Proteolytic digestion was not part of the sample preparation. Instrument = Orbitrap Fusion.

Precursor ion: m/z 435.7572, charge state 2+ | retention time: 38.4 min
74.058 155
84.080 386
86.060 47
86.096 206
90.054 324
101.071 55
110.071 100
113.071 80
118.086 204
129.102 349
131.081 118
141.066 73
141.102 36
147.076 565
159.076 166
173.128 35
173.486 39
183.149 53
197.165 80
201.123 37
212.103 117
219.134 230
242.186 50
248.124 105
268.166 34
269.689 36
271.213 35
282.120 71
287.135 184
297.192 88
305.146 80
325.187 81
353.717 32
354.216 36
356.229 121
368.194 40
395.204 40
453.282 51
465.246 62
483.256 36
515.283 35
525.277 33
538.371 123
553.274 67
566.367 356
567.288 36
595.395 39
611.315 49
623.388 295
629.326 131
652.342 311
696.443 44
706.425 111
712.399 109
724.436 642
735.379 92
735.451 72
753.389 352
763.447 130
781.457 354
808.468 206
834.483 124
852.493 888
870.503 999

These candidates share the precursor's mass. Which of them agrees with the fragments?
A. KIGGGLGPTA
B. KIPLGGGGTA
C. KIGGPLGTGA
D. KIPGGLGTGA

Candidate C, KIGGPLGTGA.

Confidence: firm
Peak identities: [(84.080, "immonium K-NH3"), (86.096, "immonium L/I"), (90.054, "y1"), (147.076, "y2"), (212.103, "int(GGP)"), (242.186, "b2"), (248.124, "y3"), (268.166, "int(GPL)"), (271.213, "a3"), (287.135, "y4-H2O"), (305.146, "y4"), (325.187, "int(IGGP)"), (353.717, "b8-H2O 2+"), (356.229, "b4"), (453.282, "b5"), (515.283, "y6"), (538.371, "a6"), (566.367, "b6"), (595.395, "a7"), (611.315, "y8-H2O"), (623.388, "b7"), (629.326, "y8"), (696.443, "a8"), (706.425, "b8-H2O"), (724.436, "b8"), (763.447, "b9-H2O"), (781.457, "b9"), (870.503, "p")]